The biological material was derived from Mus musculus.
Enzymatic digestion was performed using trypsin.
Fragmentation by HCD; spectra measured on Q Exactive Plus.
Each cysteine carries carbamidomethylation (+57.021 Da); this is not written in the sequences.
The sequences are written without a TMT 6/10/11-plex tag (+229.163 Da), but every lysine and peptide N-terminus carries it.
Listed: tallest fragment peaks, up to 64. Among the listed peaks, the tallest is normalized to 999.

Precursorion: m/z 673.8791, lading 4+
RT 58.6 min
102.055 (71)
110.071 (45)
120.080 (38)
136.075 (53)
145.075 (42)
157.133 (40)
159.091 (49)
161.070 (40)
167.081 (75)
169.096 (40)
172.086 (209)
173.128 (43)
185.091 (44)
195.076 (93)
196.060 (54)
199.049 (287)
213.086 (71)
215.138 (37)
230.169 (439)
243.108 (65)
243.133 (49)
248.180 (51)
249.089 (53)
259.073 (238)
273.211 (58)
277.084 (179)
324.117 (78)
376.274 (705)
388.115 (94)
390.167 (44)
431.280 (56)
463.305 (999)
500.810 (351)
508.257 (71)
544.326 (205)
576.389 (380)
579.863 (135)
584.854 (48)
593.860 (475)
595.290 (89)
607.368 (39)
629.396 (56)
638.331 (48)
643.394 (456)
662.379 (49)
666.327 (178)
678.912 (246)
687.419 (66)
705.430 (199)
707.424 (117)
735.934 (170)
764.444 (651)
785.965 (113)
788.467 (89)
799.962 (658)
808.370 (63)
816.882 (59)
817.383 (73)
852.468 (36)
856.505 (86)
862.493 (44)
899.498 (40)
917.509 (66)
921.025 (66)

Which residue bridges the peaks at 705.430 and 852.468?
Spacing 147.038 -> methionine (M) with oxidation, residue mass 147.035.

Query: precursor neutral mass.
In daltons, 2691.487, from (m/z − 1.00728) × 4.

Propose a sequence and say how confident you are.
AIKNDSVVAGGGAIEM(ox)ELSK, 99%

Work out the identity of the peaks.
immonium E 102.055 | IE-CO internal 215.138 | whole tag 230.169 | AGGG internal 243.108 | IE internal 243.133 | EM(ox)-CO internal 249.089 | EM(ox)-H2O internal 259.073 | a1 273.211 | EM(ox) internal 277.084 | y1 376.274 | IEM(ox) internal 390.167 | y2 463.305 | b5 2+ 500.810 | b6 2+ 544.326 | y3 576.389 | b7-H2O 2+ 584.854 | b7 2+ 593.860 | b8 2+ 643.394 | b9 2+ 678.912 | y4-H2O 687.419 | y4 705.430 | b10 2+ 707.424 | b11 2+ 735.934 | b12 2+ 764.444 | y5-CH4SO 788.467 | b13 2+ 799.962 | y5 852.468 | b14 2+ 856.505 | y6-CH4SO 917.509 | b15 2+ 921.025

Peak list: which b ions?
b5, b6, b7, b8, b9, b10, b11, b12, b13, b14 and b15.

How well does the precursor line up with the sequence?
By calculation the m/z is 673.8844, which means an error of -7.9 ppm.

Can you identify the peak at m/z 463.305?
m/z 463.305 is due to y2, that is, the last 2 residues (SK), charge 1+.